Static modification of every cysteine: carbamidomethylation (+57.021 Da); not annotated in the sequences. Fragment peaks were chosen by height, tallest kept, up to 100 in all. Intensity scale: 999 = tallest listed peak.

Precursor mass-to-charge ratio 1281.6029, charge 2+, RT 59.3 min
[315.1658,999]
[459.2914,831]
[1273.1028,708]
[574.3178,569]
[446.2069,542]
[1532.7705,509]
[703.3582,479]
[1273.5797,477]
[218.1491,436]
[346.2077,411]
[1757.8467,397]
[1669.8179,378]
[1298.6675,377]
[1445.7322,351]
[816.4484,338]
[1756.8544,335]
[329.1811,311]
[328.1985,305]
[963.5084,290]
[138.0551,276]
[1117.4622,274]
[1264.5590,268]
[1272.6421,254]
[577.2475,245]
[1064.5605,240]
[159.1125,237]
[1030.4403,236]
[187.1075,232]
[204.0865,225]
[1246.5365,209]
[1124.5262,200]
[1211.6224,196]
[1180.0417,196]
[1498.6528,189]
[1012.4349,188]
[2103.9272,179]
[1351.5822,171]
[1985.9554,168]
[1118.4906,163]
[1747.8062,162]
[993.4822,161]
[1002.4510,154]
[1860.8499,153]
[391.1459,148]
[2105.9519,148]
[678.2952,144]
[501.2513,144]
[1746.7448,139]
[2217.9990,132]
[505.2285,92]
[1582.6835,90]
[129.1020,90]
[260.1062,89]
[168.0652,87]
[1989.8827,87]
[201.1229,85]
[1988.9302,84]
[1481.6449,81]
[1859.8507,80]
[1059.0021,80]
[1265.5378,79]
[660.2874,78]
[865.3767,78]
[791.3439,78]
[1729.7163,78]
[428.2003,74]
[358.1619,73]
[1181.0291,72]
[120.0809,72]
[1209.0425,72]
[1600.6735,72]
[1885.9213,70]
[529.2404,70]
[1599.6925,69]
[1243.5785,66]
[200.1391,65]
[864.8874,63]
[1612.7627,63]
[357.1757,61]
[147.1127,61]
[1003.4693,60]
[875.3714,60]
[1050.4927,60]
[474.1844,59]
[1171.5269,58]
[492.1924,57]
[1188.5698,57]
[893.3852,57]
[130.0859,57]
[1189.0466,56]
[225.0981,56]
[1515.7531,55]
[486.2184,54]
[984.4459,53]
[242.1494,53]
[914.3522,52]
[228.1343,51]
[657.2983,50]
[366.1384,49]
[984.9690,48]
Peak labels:
  147.1127 y1
  218.1491 y2
  346.2077 y3
  459.2914 y4
  574.3178 y5
  703.3582 y6
  816.4484 y7
  963.5084 y8
  1064.5605 y9
  1211.6224 y10
  1298.6675 y11
  1445.7322 y12
  1532.7705 y13
  1669.8179 y14
  1756.8544 y15
  1985.9554 y17
  993.4822 y17(2+)
  1059.0021 y18(2+)
  1124.5262 y19(2+)
  187.1075 b2
  315.1658 b3
  446.2069 b4
  577.2475 b5
  678.2952 b6
  893.3852 b8
  1030.4403 b9
  1117.4622 b10
  1264.5590 b11
  1351.5822 b12
  1498.6528 b13
  1599.6925 b14
  1746.7448 b15
  1859.8507 b16
  2103.9272 b18
  129.1020 y1-H2O
  130.0859 y1-NH3
  200.1391 y2-H2O
  201.1229 y2-NH3
  328.1985 y3-H2O
  329.1811 y3-NH3
  1515.7531 y13-NH3
  984.9690 y17-NH3(2+)
  1050.4927 y18-NH3(2+)
  1180.0417 y20-NH3(2+)
  428.2003 b4-H2O
  660.2874 b6-H2O
  875.3714 b8-H2O
  1012.4349 b9-H2O
  1246.5365 b11-H2O
  1582.6835 b14-NH3
  791.3439 b14-H2O(2+)
  1729.7163 b15-NH3
  864.8874 b15-H2O(2+)
  865.3767 b15-NH3(2+)
  159.1125 a2
  1002.4510 a9
  1273.1028 precursor-NH3(2+)
  225.0981 SH internal
  228.1343 VQ internal
  242.1494 LQ internal
  260.1062 QM internal
  357.1757 DLQ internal
  358.1619 LED internal
  391.1459 QMM internal
  486.2184 EDLQ internal
  492.1924 QMMT internal
  505.2285 FLED internal
  120.0809 Imm-F
  1757.8467 y15 13C
  1860.8499 b16 13C
Peptide matches:
1) SVQMMTQSHSFSFTFLEDLQAK	near certain
Molecular formula: C113H172N28O36S2
Backbone bonds with an ion: 20 of 21
Observed mass: 2561.191 Da

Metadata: Sampled organism(s): Homo sapiens. Proteolytic enzyme: trypsin. Note that fragmentation was by HCD.